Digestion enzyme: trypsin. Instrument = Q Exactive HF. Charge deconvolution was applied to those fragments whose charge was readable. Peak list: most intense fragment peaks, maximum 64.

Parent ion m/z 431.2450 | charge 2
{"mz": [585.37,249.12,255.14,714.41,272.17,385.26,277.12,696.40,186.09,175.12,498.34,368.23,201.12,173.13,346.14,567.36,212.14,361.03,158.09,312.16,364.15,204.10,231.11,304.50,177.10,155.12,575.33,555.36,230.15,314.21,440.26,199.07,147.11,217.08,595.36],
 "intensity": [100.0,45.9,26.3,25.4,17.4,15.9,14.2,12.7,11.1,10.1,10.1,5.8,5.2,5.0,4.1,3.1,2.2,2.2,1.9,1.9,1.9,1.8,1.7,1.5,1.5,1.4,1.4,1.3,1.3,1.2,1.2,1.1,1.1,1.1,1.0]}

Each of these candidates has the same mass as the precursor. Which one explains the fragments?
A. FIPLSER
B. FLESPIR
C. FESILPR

(C)

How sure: 99%
Ion assignments:
y_1-NH3 158.09
int SI-CO 173.13
y_1 175.12
int ES-H2O 199.07
int SI 201.12
int ES 217.08
a_2 249.12
y_2-NH3 255.14
y_2 272.17
b_2 277.12
int SIL 314.21
b_3-H2O 346.14
b_3 364.15
y_3-NH3 368.23
y_3 385.26
y_4 498.34
y_5-H2O 567.36
y_5 585.37
y_6-H2O 696.40
y_6 714.41